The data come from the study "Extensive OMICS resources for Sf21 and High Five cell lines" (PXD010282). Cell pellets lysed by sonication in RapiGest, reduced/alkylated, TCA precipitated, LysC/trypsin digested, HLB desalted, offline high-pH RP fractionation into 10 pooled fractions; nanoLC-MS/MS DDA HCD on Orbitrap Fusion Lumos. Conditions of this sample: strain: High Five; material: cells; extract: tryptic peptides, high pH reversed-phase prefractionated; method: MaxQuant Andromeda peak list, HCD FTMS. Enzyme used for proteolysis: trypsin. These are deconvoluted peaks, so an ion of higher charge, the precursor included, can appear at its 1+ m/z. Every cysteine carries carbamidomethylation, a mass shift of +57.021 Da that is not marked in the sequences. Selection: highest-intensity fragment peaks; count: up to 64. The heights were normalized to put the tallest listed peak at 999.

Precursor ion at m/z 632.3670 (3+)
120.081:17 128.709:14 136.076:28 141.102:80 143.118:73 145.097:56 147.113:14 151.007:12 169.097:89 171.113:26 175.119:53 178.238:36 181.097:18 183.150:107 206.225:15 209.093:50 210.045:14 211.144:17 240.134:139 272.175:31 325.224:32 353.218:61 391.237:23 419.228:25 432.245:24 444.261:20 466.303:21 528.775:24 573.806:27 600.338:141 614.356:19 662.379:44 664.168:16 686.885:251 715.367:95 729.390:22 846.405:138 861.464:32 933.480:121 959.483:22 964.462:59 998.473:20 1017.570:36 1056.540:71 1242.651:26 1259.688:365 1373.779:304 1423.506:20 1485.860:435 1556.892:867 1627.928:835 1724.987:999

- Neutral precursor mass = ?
  Result 1894.079 Da; calc: (m/z − 1.00728) × 3.

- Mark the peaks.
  {"136.076": "imm. Y", "141.102": "AP-CO internal", "143.118": "a2", "169.097": "AP internal", "171.113": "b2", "175.119": "y1", "240.134": "APA internal", "353.218": "PAAL internal", "466.303": "PAALL internal", "573.806": "y10^2+", "686.885": "y12^2+", "861.464": "y8", "1017.570": "y9", "1242.651": "y11-NH3", "1259.688": "y11", "1485.860": "y13", "1556.892": "y14", "1627.928": "y15", "1724.987": "y16"}

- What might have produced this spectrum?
  1. VAPAALLIERPGLYNAAR 99%

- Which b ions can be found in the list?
  b2.

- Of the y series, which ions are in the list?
  y1, y8, y9, y10, y11, y12, y13, y14, y15 and y16.